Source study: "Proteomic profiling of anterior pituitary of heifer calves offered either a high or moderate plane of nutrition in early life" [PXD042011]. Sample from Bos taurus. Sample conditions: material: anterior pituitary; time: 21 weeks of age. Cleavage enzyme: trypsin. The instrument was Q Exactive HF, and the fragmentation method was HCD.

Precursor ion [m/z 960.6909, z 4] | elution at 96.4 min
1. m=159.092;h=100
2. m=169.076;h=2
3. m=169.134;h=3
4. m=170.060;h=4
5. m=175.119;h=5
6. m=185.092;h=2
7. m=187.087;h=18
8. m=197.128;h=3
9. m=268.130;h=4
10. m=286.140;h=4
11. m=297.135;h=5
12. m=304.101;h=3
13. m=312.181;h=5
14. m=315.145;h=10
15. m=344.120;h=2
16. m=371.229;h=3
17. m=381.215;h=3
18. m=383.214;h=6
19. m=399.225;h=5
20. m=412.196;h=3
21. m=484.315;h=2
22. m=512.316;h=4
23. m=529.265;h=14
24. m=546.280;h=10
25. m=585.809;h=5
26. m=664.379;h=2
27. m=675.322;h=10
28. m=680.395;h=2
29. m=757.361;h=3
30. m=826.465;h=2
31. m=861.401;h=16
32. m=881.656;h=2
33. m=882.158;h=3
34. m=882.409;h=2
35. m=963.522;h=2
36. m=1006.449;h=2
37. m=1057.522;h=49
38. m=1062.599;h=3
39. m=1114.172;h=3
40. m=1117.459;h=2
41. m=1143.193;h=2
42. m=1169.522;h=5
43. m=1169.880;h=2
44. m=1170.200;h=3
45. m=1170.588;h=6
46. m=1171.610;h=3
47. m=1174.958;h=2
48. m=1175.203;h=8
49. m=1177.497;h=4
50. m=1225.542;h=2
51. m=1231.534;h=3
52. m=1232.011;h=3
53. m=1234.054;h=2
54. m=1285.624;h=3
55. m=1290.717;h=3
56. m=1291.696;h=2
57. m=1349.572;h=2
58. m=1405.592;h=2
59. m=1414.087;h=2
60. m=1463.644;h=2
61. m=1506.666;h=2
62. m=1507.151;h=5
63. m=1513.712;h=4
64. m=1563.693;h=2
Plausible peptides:
1) GAWPSTLLSVQHVIDCGDAGSCEGGNDLPVWEYAHR	90%
Molecular formula: C167H247N47O54S2
Calculated mass: 3838.7468 Da
Mass error: -3.2 ppm
Matched intensity: 69%
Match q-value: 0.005
From protein: Cathepsin Z (CTSZ, P05689)
Residues: 112-147
Species: Bos taurus
Assignments: 159.092 imm W, 1057.522 y8, 861.401 y6, 529.265 y8^2, 315.145 b3, 675.322 y5, 546.280 y4, 383.214 y3, 175.119 y1, 399.225 int. PSTL, 297.135 b3-H2O, 312.181 y2, 585.809 y9^2, 268.130 int. PST-H2O, 286.140 int. PST, 1513.712 y13, 882.158 y33^4, 169.134 int. PV-CO, 412.196 b4, 1285.624 y10, 757.361 y13^2, 197.128 int. PV, 185.092 int. PS, 1405.592 y26-H2O^2, 344.120 int. GGND, 882.409 y33^4+i